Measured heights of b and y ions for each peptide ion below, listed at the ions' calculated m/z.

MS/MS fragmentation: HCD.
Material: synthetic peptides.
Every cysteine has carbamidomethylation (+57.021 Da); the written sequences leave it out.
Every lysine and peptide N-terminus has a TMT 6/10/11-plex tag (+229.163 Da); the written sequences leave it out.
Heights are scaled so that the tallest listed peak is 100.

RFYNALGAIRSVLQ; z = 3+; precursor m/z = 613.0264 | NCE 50
-----
(147.08,62) y1
(193.64,40) b1++
(260.16,14) y2
(267.17,8) b2++
(348.71,15) b3++
(386.27,16) b1
(405.73,51) b4++
(441.25,31) b5++
(497.79,25) b6++
(526.30,100) b7++
(561.82,41) b8++
(602.36,9) y5
(618.36,10) b9++
(696.40,14) b3
(715.45,24) y6
(810.45,35) b4
(843.50,36) y8
(881.48,9) b5
(956.59,11) y9
(1051.59,13) b7
(1122.63,11) b8
-----

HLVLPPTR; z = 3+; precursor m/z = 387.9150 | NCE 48
-----
(175.12,24) y1
(184.12,6) b1++
(235.64,1) y4++
(276.17,3) y2
(367.23,100) b1
(373.22,19) y3
(470.27,15) y4
(480.31,24) b2
(579.38,2) b3
(583.36,2) y5
-----

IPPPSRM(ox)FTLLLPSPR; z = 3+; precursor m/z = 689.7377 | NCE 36
-----
(175.12,9) y1
(272.17,5) y2
(343.25,100) b1
(439.28,7) b6++
(440.31,3) b2
(456.26,16) y4
(569.34,9) y5
(682.42,9) y6
(693.39,3) b10++
(721.44,2) b5
(749.94,7) b11++
(765.93,2) y13++
(795.51,12) y7
(806.48,5) b12++
(814.45,3) y14++
(862.98,45) y15++
(896.56,7) y8
(898.52,2) b14++
(1043.62,7) y9
-----

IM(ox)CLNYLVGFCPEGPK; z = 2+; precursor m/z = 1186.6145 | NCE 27
-----
(343.25,27) b1
(473.33,45) y2
(490.29,9) b2
(530.35,100) y3
(756.45,91) y5
(763.40,18) b4
(877.45,9) b5
(916.48,45) y6
(1040.51,18) b6
(1120.57,82) y8
(1153.59,27) b7
(1219.63,27) y9
(1252.66,36) b8
(1332.72,18) y10
(1616.78,9) b11
-----

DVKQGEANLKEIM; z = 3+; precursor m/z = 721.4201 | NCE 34
-----
(150.06,8) y1
(263.14,3) y2
(345.20,75) b1
(401.27,30) b3++
(444.27,23) b2
(465.29,43) b4++
(493.81,30) b5++
(558.33,100) b6++
(593.85,33) b7++
(650.87,78) b8++
(707.41,40) b9++
(749.44,35) y4
(801.52,5) b3
(860.00,20) y11++
(862.53,18) y5
(886.04,8) b10++
(909.53,33) y12++
(976.57,15) y6
(1047.61,25) y7
(1115.65,8) b6
(1176.65,5) y8
(1233.67,12) y9
(1300.73,5) b8
(1361.73,5) y10
-----

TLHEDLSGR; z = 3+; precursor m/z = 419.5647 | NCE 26
-----
(175.12,25) y1
(232.14,9) y2
(291.18,91) b3++
(319.17,31) y3
(331.22,12) b1
(355.71,44) b4++
(407.20,16) y7++
(413.22,77) b5++
(432.26,42) y4
(444.30,100) b2
(513.28,4) b7++
(547.28,76) y5
(581.36,27) b3
(676.33,76) y6
(813.38,3) y7
-----

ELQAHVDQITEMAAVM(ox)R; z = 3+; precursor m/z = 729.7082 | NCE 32
-----
(175.12,20) y1
(359.21,4) b1
(404.73,94) b5++
(454.26,31) b6++
(472.30,4) b2
(492.26,5) y4
(511.78,82) b7++
(563.30,7) y5
(575.81,100) b8++
(600.36,23) b3
(632.35,29) b9++
(671.39,70) b4
(682.87,6) b10++
(694.34,10) y6
(747.39,13) b11++
(808.45,20) b5
(812.91,9) b12++
(823.38,12) y7
(848.43,5) b13++
(883.95,5) b14++
(907.52,3) b6
(924.43,33) y8
(1022.55,7) b7
(1037.51,10) y9
(1165.57,7) y10
(1280.60,13) y11
(1379.67,7) y12
-----

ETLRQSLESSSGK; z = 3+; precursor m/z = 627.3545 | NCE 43
-----
(359.21,65) b1
(365.23,57) b4++
(376.28,67) y1
(429.26,8) b5++
(433.30,81) y2
(460.26,85) b2
(472.77,25) b6++
(520.33,83) y3
(529.31,19) b7++
(573.34,62) b3
(593.84,38) b8++
(607.36,77) y4
(637.35,15) b9++
(680.87,10) b10++
(694.39,100) y5
(710.90,12) y11++
(724.38,6) b11++
(729.45,23) b4
(752.89,9) b12++
(761.43,25) y12++
(823.44,47) y6
(936.52,16) y7
(1023.55,14) y8
(1151.61,8) y9
(1186.66,8) b8
-----

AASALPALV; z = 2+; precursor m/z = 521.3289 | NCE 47
-----
(118.09,2) y1
(231.17,7) y2
(301.21,13) b1
(302.21,2) y3
(372.24,15) b2
(399.26,1) y4
(459.28,46) b3
(530.31,100) b4
(643.40,66) b5
(740.45,3) b6
(811.49,3) b7
-----